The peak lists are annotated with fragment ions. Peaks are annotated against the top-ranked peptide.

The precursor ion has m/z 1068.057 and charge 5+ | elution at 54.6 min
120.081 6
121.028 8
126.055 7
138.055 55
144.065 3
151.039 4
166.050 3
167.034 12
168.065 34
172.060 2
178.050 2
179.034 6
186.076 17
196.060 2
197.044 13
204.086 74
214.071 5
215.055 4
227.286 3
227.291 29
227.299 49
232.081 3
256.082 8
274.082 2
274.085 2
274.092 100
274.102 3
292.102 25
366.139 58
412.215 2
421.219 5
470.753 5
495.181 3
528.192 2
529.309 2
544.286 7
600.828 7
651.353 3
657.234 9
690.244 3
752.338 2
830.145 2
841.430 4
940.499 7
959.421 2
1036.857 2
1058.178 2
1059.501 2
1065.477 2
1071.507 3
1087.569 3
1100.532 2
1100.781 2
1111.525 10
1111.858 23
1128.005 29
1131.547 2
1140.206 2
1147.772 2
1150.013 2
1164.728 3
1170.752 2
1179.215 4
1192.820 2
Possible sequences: no confident match
Measured neutral mass: 5335.249 Da

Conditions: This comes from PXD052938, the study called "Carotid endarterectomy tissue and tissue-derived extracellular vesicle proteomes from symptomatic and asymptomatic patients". The sample comes from Homo sapiens. Proteins were digested with trypsin. Precursors were fragmented using HCD; instrument: Orbitrap Exploris 480.